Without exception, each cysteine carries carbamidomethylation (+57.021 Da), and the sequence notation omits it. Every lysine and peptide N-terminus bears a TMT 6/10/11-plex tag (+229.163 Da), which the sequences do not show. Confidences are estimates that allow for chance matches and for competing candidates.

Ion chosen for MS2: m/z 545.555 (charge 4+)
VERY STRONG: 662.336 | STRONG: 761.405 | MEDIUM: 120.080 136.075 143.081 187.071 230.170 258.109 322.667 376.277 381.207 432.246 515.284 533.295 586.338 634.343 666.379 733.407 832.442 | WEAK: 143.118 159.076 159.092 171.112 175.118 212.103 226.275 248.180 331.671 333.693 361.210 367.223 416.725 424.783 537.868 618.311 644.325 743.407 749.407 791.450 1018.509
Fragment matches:
- y1, 175.12
- b3, 586.34
- b4, 749.41
- imm(Y), 136.08
- cleaved tag, 230.17
Candidate peptides:
  LENYPIPEPGPNEVLLR - 0.60

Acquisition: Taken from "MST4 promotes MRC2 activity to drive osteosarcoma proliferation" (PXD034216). Organism(s): Homo sapiens. Sample details: strain: SaOS-2; material: osteosarcoma cells; tmt mix: MST4 overexpression and empty vector control, three replicates each. Enzyme used for proteolysis: trypsin. The fragmentation method was HCD, and the measurements were made on Orbitrap Fusion.